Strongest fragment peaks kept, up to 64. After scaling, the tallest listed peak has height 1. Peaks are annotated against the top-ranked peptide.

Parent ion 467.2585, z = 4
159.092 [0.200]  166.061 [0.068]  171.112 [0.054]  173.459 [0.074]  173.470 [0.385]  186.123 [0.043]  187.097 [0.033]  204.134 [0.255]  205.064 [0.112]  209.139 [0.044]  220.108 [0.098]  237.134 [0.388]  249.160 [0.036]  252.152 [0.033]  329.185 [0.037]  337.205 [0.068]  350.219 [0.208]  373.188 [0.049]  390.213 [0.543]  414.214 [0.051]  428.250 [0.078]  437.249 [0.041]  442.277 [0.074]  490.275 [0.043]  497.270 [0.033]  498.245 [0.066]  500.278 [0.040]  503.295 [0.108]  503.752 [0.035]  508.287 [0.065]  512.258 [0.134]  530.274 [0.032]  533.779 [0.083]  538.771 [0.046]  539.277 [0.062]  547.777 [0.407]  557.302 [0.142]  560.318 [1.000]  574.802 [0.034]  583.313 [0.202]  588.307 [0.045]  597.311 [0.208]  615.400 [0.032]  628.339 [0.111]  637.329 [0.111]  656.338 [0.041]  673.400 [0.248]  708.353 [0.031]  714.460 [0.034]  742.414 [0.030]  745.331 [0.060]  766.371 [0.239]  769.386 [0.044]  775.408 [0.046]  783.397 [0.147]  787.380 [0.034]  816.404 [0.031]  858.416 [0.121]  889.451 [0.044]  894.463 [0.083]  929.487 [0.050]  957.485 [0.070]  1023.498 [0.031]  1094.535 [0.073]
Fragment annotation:
- y2+ +GK, 204.134
- y3+ +W, 390.213
- y4+ +L, 503.295
- y4++, 252.152
- y5+ +G, 560.318
- y6+ +L, 673.400
- y6++, 337.205
- b2+ +VH, 237.134
- b3+ +L, 350.219
- b4+ +S, 437.249
- b5+ +A, 508.287
- b6+ +E, 637.329
- b7+ +E, 766.371
- b8+ +K, 894.463
- b9+ +E, 1023.498
- b9++, 512.258
- b10+ +A, 1094.535
- b10++, 547.777
- b11++ +V, 597.311
- y2-H2O+, 186.123
- y3-NH3+, 373.188
- y3-NH3++, 187.097
- b5-H2O+, 490.275
- b10-H2O++, 538.771
- b11-H2O++, 588.307
- a2+, 209.139
- int AV, 171.112
- int GLWG, 414.214
- int KEAV, 428.250
- imm W, 159.092
Ranking:
* VHLSAEEKEAVLGLWGK, very strong, 99%
Chemical formula: C85H136N22O25 | Explained intensity: 66% | Cleavages seen: 14 of 16 | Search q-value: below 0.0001 | Order not shown by the fragments: V1-H2, G16-K17

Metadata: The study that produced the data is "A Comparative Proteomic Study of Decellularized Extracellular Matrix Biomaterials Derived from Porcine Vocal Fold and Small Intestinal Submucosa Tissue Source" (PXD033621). The sample under study is from Sus scrofa. Sample details: material: vocal fold; treatment: native (not decellularized). Protein cleavage by trypsin. Tandem mass spectra were obtained on Orbitrap Fusion.